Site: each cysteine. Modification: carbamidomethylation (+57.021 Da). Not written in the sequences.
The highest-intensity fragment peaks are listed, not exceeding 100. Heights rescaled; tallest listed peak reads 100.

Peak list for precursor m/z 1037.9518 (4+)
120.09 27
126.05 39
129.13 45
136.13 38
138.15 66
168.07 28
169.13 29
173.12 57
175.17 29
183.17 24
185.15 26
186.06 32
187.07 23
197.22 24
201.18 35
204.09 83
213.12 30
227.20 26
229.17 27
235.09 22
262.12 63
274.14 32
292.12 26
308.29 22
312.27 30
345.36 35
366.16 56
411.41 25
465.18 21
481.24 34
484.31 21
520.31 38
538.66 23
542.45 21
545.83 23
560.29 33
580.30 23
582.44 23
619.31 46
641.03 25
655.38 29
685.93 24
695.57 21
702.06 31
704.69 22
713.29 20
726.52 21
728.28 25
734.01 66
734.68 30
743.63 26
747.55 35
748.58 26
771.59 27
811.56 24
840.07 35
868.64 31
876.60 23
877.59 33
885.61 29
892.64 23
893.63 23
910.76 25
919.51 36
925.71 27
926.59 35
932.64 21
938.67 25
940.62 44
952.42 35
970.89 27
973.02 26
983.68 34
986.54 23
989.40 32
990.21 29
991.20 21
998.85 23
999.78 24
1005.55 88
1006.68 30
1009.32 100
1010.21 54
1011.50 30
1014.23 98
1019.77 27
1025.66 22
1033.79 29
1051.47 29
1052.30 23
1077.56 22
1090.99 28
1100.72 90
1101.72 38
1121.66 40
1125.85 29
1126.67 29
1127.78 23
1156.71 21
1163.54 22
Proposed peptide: SLEETLHTVDLS[+79.9663]SDDDLPHDEEALEDSAEEKVEESR (25%); S[+79.9663]LEETLHTVDLSSDDDLPHDEEALEDSAEEKVEESR (25%); SLEETLHTVDLSS[+79.9663]DDDLPHDEEALEDSAEEKVEESR (20%); SLEET[+79.9663]LHTVDLSSDDDLPHDEEALEDSAEEKVEESR (20%)
Protein match: Caveolae-associated protein 2 (CAVIN2, O95810)
Neutral mass: 4147.778 Da
Peak assignments for the first candidate: {"a2": 173.12, "y1": 175.17, "b2-H2O": 183.17, "b2": 201.18, "y2": 262.12, "y4": 520.31, "b5": 560.29, "y10++": 582.44, "y5": 619.31, "b6-H2O": 655.38, "y19+++": 734.01, "y6": 747.55, "y7": 876.60, "b16++": 919.51, "y8": 1005.55, "y8 iso1": 1006.68, "prec-H2O++++": 1033.79, "y18++": 1051.47, "y20++": 1156.71, "y10": 1163.54}

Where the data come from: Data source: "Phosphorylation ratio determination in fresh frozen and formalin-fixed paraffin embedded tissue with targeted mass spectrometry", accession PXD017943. Taxon: Homo sapiens. The sample: material: fresh frozen brain tissue; clinical group: normal brain. These spectra were measured on Orbitrap Fusion Lumos. Fragment masses are of low resolution, good to about 0.5 m/z.